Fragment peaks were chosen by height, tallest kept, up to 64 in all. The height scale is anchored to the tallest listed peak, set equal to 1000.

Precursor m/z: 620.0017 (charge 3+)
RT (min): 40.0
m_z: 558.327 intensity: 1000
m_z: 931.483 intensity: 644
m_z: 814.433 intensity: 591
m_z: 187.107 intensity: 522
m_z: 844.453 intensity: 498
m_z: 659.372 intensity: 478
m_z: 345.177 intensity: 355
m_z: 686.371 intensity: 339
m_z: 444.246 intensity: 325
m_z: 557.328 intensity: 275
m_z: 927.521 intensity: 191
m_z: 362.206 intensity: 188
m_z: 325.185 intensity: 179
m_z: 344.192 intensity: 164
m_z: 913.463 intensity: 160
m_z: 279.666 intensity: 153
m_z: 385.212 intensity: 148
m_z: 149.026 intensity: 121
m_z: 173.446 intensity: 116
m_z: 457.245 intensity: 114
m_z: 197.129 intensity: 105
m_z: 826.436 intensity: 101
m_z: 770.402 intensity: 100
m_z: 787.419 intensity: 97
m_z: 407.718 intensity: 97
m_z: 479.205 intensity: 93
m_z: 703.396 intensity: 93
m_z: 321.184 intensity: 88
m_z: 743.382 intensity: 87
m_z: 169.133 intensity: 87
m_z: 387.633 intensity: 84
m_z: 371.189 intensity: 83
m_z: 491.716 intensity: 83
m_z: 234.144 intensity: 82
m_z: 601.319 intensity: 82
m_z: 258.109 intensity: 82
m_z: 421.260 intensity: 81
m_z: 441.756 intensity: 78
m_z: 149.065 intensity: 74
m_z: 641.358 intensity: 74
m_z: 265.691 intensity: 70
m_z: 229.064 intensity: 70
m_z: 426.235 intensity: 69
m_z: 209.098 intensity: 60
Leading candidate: ASK[Carboxymethyl]VLEQLSGQTPVQSK
Confidence in the match: medium, 70%
Measured neutral mass: 1856.983 Da
Peaks accounted for: {"234.14": "y2", "362.21": "y3", "558.33": "y5", "279.67": "y5(2+)", "659.37": "y6", "844.45": "y8", "931.48": "y9", "345.18": "b3", "444.25": "b4", "557.33": "b5", "686.37": "b6", "814.43": "b7", "407.72": "b7(2+)", "927.52": "b8", "344.19": "y3-H2O", "641.36": "y6-H2O", "321.18": "y6-H2O(2+)", "770.40": "y7-NH3", "385.21": "y7-H2O(2+)", "826.44": "y8-H2O", "913.46": "y9-H2O", "457.25": "y9-H2O(2+)", "426.24": "b4-H2O", "169.13": "internal PV-CO", "197.13": "internal PV", "258.11": "internal EQ", "325.19": "internal PVQ"}

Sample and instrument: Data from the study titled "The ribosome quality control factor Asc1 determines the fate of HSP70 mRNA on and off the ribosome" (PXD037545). The sample is from Saccharomyces cerevisiae. Conditions of this sample: strain: BY4741; material: cell lysate; genotype: Asc1-3xFLAG tagged; treatment: heat shock 42°C; time: 1 h; medium: YPD; extract: anti-FLAG immunoprecipitation. Proteins were proteolysed with trypsin. The data come from Orbitrap Fusion.